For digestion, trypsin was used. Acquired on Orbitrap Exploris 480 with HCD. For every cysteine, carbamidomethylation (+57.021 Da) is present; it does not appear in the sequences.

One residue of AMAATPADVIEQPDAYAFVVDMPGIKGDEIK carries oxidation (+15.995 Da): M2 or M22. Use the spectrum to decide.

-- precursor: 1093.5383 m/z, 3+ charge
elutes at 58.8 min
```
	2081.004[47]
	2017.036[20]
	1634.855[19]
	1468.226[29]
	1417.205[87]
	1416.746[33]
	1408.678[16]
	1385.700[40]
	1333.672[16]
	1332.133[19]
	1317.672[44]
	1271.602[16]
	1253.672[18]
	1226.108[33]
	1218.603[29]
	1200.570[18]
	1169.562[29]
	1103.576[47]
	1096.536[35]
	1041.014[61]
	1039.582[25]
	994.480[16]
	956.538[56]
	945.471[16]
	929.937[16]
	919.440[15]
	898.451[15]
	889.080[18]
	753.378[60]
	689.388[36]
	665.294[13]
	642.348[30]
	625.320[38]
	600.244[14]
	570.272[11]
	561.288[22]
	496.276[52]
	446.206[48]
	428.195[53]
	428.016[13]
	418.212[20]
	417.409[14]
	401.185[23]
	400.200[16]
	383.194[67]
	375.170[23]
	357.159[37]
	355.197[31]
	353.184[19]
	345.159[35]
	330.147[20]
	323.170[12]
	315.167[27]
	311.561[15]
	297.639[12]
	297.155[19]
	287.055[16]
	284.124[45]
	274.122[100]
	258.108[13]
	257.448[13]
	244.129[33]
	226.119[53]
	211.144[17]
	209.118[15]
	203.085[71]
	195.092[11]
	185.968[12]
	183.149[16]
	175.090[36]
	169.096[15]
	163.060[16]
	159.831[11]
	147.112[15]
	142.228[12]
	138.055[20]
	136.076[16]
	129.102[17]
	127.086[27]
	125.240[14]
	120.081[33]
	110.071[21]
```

It sits on M22: AMAATPADVIEQPDAYAFVVDM[Oxidation]PGIKGDEIK. The ions b2 at 203.085, b3 at 274.122 and y26++ at 1417.205 fit M22 and not M2.

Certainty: confident
Fragment annotation: 147.112 [y1], 561.288 [y5], 689.388 [y6], 956.538 [y9], 1103.576 [y10], 1218.603 [y11], 1317.672 [y12], 1416.746 [y13], 1634.855 [y15], 1041.014 [y19++], 1169.562 [y21++], 1226.108 [y22++], 1417.205 [y26++], 203.085 [b2], 274.122 [b3], 345.159 [b4], 446.206 [b5], 129.102 [y1-H2O], 1039.582 [y10-CH4SO], 1253.672 [y12-CH4SO], 2017.036 [y19-CH4SO], 1096.536 [y20-NH3++], 1408.678 [y26-NH3++], 428.195 [b5-H2O], 175.090 [a2], 418.212 [a5], 169.096 [internal-PA], 226.119 [internal-QP], 244.129 [internal-AAT], 258.108 [internal-EQ], 284.124 [internal-PAD], 375.170 [internal-MAAT], 383.194 [internal-PADV], 496.276 [internal-PADVI], 625.320 [internal-PADVIE], 665.294 [internal-PDAYAF], 120.081 [Imm-F], 136.076 [Imm-Y]